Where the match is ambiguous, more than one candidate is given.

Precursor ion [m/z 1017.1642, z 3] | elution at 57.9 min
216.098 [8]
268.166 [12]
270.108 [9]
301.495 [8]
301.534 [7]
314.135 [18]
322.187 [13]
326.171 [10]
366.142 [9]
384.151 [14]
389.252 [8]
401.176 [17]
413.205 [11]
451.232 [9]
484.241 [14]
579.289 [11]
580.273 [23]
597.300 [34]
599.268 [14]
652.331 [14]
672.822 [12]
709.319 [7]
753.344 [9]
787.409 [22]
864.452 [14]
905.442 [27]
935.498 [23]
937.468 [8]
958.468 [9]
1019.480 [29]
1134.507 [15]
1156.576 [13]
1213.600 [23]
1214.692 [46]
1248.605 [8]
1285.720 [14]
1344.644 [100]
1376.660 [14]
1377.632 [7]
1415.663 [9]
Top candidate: TGGNAPVPAVAPTDVADTAPLDNPVEEEFR
Confidence: 99%
Formula: C132H205N35O48
Calculated monoisotopic mass: 3048.4676 Da
Bond coverage: 15 of 29
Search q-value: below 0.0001
Observed mass: 3048.471 Da
Order taken from the database: T1-G3, N4-A5, P6-V7, P8-V10, P12-D14, V15-T18, P20-L21, P24-V25, F29-R30
Fragment matches: {"b(3)": 216.10, "internal APV": 268.17, "internal PTD": 314.14, "y(2)": 322.19, "internal PLD": 326.17, "b(5)-NH3": 384.15, "b(5)": 401.18, "internal PTDV": 413.21, "y(3)": 451.23, "internal PTDVA": 484.24, "b(7)-H2O": 579.29, "y(4)": 580.27, "b(7)": 597.30, "internal PTDVAD": 599.27, "y(11)++": 672.82, "y(5)": 709.32, "b(10)": 864.45, "y(7)": 905.44, "b(11)": 935.50, "y(8)": 1019.48, "y(9)": 1134.51, "b(14)": 1248.61, "y(11)": 1344.64, "y(12)": 1415.66}

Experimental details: This one is from Streptomyces peucetius subsp. caesius. Biomass lysed in SDS buffer, chloroform-methanol precipitation, RapiGest, DTT/iodoacetamide, trypsin digestion, StageTip C18 desalting; nanoLC (HSS T3 C18) on Q Exactive HF, positive DDA, MaxQuant LFQ. Proteins were proteolysed with trypsin. MS instrument: Q Exactive HF | fragmentation: HCD.